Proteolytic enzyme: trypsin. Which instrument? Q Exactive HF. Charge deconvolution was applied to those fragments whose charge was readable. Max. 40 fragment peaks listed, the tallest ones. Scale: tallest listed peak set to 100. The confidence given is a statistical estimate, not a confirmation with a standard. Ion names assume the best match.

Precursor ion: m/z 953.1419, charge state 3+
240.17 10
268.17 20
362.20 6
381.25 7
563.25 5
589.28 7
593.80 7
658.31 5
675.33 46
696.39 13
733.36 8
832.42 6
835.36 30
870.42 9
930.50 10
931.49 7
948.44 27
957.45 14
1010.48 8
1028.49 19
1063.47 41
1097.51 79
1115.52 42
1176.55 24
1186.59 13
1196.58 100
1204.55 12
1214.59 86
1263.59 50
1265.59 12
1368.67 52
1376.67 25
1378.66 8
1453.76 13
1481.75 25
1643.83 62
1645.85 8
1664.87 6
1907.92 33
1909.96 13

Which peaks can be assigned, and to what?
362.20,y3
675.33,y6
835.36,y7
948.44,y8
1063.47,y9
1176.55,y10
1263.59,y11
1376.67,y12
1643.83,y15
733.36,b8
870.42,b9
957.45,b10
1028.49,b11
1115.52,b12
1214.59,b13
1368.67,b15
1481.75,b16
1909.96,b20
658.31,y6-NH3
1010.48,b11-H2O
1097.51,b12-H2O
1196.58,b13-H2O
832.42,b18-H2O²⁺
1453.76,a16
268.17,PGI internal
381.25,PGIL internal

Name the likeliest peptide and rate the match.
{"[Gln->pyro-Glu]-QVGSHAGLHSASVPGILSLDLC[Carbamidomethyl]PTDTNK": 0.99}

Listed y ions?
y3, y6, y7, y8, y9, y10, y11, y12 and y15.

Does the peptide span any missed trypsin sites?
It has none.